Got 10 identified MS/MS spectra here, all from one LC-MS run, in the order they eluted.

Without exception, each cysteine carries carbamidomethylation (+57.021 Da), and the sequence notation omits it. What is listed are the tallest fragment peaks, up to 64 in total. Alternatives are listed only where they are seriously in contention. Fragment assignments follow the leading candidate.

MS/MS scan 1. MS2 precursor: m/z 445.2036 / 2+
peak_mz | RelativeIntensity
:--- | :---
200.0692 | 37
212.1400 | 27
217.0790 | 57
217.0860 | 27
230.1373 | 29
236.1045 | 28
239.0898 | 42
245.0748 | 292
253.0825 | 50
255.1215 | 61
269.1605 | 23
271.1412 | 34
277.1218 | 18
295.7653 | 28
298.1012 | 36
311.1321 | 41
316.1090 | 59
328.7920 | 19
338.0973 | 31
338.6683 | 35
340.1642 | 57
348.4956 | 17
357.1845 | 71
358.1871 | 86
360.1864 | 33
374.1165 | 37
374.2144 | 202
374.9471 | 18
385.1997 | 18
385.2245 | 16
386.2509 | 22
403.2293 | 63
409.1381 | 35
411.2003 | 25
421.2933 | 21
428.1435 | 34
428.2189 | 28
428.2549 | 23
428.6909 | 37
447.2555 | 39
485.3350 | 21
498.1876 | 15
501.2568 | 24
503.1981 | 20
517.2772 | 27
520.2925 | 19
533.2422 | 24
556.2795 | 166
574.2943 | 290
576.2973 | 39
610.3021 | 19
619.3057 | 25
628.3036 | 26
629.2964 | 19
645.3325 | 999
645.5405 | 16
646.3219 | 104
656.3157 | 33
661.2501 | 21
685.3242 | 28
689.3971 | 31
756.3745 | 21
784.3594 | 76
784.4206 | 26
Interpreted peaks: y3 +QAR at 374.2144, y5 +EA at 574.2943, y6 +A at 645.3325, b2 +DE at 245.0748, b3 +A at 316.1090, y3-NH3 at 357.1845, y4-NH3 at 428.2189, y5-H2O at 556.2795, y6-NH3 at 628.3036, y7-H2O at 756.3745, b3-H2O at 298.1012, b5-H2O at 498.1876, a2 at 217.0790, internal-AQA at 271.1412
Best hit: DEAEAQAR, probability 90%
Calculated mass: 888.3937 Da
Mass error: -1.2 ppm
Protein's organism: Caulobacter vibrioides
Neutral mass: 888.393 Da

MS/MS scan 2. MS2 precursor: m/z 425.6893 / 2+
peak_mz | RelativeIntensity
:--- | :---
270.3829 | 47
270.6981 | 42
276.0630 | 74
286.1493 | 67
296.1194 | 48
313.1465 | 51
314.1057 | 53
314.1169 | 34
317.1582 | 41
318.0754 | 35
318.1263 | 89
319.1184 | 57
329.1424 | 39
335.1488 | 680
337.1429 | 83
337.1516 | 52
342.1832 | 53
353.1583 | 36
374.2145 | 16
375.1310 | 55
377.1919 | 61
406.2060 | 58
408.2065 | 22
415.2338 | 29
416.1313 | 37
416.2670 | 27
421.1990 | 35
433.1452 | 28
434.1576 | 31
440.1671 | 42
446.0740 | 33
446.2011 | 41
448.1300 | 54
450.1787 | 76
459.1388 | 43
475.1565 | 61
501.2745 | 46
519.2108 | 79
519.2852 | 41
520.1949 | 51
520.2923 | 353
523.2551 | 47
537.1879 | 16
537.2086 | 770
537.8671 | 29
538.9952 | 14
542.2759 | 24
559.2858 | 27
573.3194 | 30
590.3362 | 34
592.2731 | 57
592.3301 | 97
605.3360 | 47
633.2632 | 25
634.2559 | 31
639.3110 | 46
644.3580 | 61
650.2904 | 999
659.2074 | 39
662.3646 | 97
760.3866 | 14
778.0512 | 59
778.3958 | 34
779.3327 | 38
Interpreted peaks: y2 +CR at 335.1488, y3 +D at 450.1787, y4 +S at 537.2086, y5 +L at 650.2904, y6 +E at 779.3327, y2-NH3 at 318.1263, y3-NH3 at 433.1452, y5-NH3 at 633.2632, internal-DC at 276.0630
Best hit: AELSDCR, probability 99%
Calculated mass: 849.3651 Da
Mass error: -1.2 ppm
Protein's organism: Caulobacter vibrioides
Neutral mass: 849.364 Da

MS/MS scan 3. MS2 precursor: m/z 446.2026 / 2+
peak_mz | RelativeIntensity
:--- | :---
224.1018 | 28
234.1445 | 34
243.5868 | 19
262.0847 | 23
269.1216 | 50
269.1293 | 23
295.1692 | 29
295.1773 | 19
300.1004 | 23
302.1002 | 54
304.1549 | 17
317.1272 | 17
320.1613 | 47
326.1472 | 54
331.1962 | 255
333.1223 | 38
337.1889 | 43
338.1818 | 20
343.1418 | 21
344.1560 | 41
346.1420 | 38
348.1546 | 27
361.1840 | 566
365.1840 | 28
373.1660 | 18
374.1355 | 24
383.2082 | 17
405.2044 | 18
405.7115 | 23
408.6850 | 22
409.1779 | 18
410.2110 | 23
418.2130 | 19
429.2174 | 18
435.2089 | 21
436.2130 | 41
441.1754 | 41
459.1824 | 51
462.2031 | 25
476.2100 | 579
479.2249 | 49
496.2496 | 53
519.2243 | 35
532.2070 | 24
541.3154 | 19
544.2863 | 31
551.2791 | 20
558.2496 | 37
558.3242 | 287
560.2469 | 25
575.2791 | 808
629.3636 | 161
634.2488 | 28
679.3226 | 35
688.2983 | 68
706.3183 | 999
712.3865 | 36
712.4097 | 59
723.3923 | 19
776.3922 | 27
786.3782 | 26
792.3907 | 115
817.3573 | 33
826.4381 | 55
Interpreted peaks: y3 +GER at 361.1840, y4 +D at 476.2100, y5 +V at 575.2791, y6 +M at 706.3183, b3 +GQM at 317.1272, y3-NH3 at 344.1560, y4-NH3 at 459.1824, y5-NH3 at 558.2496, y7-NH3 at 817.3573, y7-H2O^2 at 408.6850, y7-NH3^2 at 409.1779, b3-NH3 at 300.1004, internal-DGE at 302.1002, internal-MVD at 346.1420
Best hit: GQMVDGER, probability 99%
Calculated mass: 890.3916 Da
Mass error: -1.1 ppm
Protein's organism: Caulobacter vibrioides
Neutral mass: 890.391 Da

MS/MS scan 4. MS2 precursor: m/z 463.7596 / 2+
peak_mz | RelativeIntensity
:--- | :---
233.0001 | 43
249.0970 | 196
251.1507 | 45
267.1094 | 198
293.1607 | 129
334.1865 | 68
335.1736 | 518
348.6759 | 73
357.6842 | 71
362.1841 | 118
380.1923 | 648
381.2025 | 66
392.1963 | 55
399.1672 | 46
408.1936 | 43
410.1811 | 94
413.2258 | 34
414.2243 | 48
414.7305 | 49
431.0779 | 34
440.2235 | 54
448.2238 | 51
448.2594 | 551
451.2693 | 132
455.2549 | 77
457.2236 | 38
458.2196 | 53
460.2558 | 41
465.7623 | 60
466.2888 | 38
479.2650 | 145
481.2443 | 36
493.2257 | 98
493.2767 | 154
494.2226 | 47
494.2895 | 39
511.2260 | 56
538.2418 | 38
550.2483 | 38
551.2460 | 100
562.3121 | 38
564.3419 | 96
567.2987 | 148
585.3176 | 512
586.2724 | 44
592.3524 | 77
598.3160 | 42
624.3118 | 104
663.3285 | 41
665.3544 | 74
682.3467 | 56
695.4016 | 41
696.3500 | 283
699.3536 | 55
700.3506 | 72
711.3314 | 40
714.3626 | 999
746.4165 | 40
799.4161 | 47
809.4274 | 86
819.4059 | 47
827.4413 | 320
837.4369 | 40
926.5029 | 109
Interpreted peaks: y3 +MGK at 335.1736, y4 +L at 448.2594, y5 +H at 585.3176, y5^2 at 293.1607, y6 +E at 714.3626, y6^2 at 357.6842, y7 +I at 827.4413, y7^2 at 414.2243, b4 at 479.2650, b5 +L at 592.3524, y6-H2O at 696.3500, y6-H2O^2 at 348.6759, y7-H2O at 809.4274, a4 at 451.2693, parent-NH3^2 at 455.2549, internal-EH-H2O at 249.0970, internal-HL at 251.1507, internal-EH at 267.1094, internal-IEH-H2O at 362.1841, internal-IEH at 380.1923, internal-IEHL at 493.2767
Best hit: VIEHLMGK, probability 99%
Calculated mass: 925.5055 Da
Mass error: -0.9 ppm
Protein's organism: Caulobacter vibrioides
Neutral mass: 925.505 Da

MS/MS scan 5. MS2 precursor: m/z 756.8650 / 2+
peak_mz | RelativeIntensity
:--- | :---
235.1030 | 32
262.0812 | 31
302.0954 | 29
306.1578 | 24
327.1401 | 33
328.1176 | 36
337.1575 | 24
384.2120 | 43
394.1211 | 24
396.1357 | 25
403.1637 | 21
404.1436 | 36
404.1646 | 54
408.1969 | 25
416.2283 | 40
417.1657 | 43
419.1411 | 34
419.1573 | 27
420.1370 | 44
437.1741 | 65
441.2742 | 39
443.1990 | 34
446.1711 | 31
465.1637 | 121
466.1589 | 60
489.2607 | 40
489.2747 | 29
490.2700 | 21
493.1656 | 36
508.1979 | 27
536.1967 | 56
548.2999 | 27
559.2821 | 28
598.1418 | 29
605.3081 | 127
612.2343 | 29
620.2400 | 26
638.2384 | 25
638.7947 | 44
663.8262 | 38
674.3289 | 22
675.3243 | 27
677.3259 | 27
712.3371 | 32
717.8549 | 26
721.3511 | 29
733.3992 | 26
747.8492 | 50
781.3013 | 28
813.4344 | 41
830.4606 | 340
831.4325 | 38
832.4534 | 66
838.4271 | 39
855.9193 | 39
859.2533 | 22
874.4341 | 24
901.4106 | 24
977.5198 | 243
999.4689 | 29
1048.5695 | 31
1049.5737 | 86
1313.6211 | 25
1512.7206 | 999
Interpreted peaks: y2 +MR at 306.1578, y5 +GEL at 605.3081, y6 +K at 733.3992, y7 +P at 830.4606, y8 +F at 977.5198, y8^2 at 489.2607, y9 +A at 1048.5695, y11^2 +DY at 663.8262, y12^2 +D at 721.3511, b3 +ADD at 302.0954, b4 +Y at 465.1637, b5 +A at 536.1967, y7-NH3 at 813.4344, y12-H2O^2 at 712.3371, a5 at 508.1979, parent-H2O^2 at 747.8492, internal-DDY at 394.1211
Best hit: ADDYAFPKGELMR, probability 99%
Calculated mass: 1511.7079 Da
Mass error: +5.0 ppm
Protein's organism: Caulobacter vibrioides
Neutral mass: 1511.715 Da

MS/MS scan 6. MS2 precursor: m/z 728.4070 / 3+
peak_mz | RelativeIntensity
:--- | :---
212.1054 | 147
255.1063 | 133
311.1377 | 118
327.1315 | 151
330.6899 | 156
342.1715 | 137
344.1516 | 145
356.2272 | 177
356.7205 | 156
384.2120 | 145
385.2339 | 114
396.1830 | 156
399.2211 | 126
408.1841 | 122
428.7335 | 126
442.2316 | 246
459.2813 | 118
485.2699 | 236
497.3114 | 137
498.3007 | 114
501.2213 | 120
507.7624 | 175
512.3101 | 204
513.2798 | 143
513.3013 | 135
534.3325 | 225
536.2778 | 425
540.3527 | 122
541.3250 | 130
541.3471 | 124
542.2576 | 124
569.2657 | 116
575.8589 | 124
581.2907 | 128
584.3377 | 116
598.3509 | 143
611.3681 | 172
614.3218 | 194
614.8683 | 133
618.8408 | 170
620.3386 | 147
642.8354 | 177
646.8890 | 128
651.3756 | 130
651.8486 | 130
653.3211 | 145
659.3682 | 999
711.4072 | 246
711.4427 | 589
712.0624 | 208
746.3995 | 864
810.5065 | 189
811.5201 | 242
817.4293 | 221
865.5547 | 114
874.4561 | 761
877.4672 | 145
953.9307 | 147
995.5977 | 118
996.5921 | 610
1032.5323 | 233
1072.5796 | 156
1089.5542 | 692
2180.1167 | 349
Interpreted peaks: y6 at 659.3682, y7 +S at 746.3995, y8 +A at 817.4293, y9 +G at 874.4561, y11 +GT at 1032.5323, y12 +G at 1089.5542, y15^2 +GGV at 651.8486, b5 at 485.2699, b6 +I at 598.3509, b7 +L at 711.4427, b7^2 at 356.2272, b8 +V at 810.5065, b11 +AGG at 995.5977, b11^2 at 498.3007, y9-H2O^2 at 428.7335, y11-H2O^2 at 507.7624, y12-H2O^2 at 536.2778, y14-H2O^2 at 614.3218, y15-H2O^2 at 642.8354, internal-ADVI at 399.2211
Best hit: AKADVILVAGGVGGTGASPQTSVK, probability 99%
Calculated mass: 2182.1957 Da
Mass error: +1.6 ppm
Protein's organism: Caulobacter vibrioides
Neutral mass: 2182.199 Da

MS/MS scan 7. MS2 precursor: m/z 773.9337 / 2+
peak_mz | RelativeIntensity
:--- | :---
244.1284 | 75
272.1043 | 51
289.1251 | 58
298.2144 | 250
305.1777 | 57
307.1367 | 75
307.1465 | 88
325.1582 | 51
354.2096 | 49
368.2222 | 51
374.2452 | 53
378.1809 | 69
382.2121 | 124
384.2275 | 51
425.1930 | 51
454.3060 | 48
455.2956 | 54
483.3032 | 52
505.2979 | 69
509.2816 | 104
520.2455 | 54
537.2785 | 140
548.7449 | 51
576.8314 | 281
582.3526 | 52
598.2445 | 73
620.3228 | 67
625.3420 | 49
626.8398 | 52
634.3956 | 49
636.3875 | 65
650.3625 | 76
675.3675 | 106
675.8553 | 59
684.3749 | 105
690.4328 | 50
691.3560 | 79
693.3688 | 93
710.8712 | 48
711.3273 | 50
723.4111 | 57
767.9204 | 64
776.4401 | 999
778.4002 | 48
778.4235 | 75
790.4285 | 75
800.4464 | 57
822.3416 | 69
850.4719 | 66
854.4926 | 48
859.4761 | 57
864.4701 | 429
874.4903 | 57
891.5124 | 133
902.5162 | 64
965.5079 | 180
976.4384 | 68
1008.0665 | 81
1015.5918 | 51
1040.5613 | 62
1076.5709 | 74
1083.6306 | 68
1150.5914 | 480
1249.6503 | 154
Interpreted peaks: y7 at 864.4701, y8 +T at 965.5079, y10 +GQ at 1150.5914, y11 +V at 1249.6503, y11^2 at 625.3420, b3 +VVV at 298.2144, b5 +VG at 454.3060, b6 +Q at 582.3526, internal-VVGQ at 384.2275
Best hit: VVVVGQTNDIALYR, probability 90%
Calculated mass: 1545.8515 Da
Mass error: +0.9 ppm
Protein's organism: Caulobacter vibrioides
Neutral mass: 1545.853 Da

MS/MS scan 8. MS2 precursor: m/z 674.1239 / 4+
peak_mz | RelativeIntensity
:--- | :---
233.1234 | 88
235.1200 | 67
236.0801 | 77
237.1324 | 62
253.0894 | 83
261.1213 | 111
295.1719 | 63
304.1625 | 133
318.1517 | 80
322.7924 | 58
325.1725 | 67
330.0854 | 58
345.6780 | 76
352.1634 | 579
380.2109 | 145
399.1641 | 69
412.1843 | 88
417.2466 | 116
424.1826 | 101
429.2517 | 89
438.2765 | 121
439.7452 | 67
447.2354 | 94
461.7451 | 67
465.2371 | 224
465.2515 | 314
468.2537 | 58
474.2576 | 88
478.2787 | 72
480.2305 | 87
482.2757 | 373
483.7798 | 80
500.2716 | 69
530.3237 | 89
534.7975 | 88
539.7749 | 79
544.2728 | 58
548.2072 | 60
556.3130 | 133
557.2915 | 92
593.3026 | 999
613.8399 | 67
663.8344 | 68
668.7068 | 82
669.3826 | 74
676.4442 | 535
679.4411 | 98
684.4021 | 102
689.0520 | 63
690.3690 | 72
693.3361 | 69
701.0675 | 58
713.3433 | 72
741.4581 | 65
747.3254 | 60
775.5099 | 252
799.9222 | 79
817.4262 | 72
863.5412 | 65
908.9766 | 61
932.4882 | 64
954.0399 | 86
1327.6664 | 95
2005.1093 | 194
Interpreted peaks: y6 at 676.4442, y7 +V at 775.5099, y18^2 at 954.0399, y19^3 +P at 668.7068, y20^3 +P at 701.0675, b2 +DH at 253.0894, b3 +V at 352.1634, b4 +L at 465.2515, b4^2 at 233.1234, b5 +Q at 593.3026, b6 +P at 690.3690, b6^2 at 345.6780, b4-H2O at 447.2354, internal-PNAE at 412.1843, internal-HVLQ at 478.2787, internal-PPYVV at 556.3130
Best hit: DHVLQPPYVVKPNAEGSSVGVFIIK, probability 90%
Calculated mass: 2692.4588 Da
Mass error: +2.8 ppm
Protein's organism: Caulobacter vibrioides
Neutral mass: 2692.466 Da

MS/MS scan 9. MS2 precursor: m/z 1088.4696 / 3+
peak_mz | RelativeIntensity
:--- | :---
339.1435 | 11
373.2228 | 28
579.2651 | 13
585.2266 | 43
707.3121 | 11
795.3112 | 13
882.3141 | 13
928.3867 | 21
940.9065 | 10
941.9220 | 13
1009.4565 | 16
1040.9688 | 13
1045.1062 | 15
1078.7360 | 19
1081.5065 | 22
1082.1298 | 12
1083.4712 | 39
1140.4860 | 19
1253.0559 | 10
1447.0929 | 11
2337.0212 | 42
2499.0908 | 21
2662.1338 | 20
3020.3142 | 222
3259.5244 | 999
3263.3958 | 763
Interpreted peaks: y3 +PTR at 373.2228, y18^2 at 940.9065, y20^2 +AE at 1040.9688, y24 at 2499.0908, y25 +Y at 2662.1338, y28 +PNF at 3020.3142, b7 at 928.3867, b17^2 at 941.9220, b5-NH3 at 585.2266, b20-NH3^2 at 1083.4712, parent at 3263.3958
Best hit: NEPNFYYGPTAEAFGHSGWGGSCAFADPTR, probability 90%
Calculated mass: 3262.3839 Da
Mass error: +0.9 ppm
Protein's organism: Caulobacter vibrioides
Neutral mass: 3262.387 Da

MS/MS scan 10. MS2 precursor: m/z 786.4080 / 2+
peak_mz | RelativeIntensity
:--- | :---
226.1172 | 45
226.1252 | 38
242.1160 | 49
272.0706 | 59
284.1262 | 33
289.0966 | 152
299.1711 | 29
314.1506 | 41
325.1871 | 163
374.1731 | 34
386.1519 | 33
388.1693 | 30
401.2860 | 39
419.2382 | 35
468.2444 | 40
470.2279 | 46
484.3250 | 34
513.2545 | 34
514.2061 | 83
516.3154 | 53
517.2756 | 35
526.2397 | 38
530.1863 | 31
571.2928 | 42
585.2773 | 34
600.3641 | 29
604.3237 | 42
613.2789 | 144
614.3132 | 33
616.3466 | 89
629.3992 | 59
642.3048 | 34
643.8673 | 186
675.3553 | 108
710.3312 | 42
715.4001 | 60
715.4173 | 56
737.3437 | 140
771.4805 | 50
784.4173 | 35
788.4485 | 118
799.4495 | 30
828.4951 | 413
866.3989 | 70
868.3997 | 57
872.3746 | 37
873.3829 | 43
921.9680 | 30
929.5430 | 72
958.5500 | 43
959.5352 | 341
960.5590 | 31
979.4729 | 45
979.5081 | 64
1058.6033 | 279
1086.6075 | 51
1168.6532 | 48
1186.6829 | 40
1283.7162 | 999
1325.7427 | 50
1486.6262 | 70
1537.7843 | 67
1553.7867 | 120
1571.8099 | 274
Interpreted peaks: y3 +ILR at 401.2860, y4 +D at 516.3154, y5 +L at 629.3992, y7 +AA at 771.4805, y8 +G at 828.4951, y9 +M at 959.5352, y10 +V at 1058.6033, y12 +PQ at 1283.7162, b2 +CQ at 289.0966, b3 +P at 386.1519, b4 +Q at 514.2061, b5 +V at 613.2789, b8 +MGA at 872.3746, y11-H2O at 1168.6532, b2-NH3 at 272.0706, parent at 1571.8099, internal-QP at 226.1172, internal-PQV at 325.1871
Best hit: CQPQVMGAALDILR, probability 99%
Calculated mass: 1570.7960 Da
Mass error: +3.5 ppm
Protein's organism: Caulobacter vibrioides
Neutral mass: 1570.801 Da
Further peaks fit a co-eluting peptide: MNPDAITLVVVADGR, 2+, precursor 785.92. Ions: y5 at 517.2756, y6 at 616.3466, y9 at 929.5430, y13 at 1325.7427

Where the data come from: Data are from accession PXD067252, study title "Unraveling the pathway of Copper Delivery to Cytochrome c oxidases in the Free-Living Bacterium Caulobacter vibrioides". organism=Caulobacter vibrioides NA1000. Recorded for this sample: strain: NA1000; material: whole cells. The protease used was trypsin. Note that the instrument was timsTOF Pro.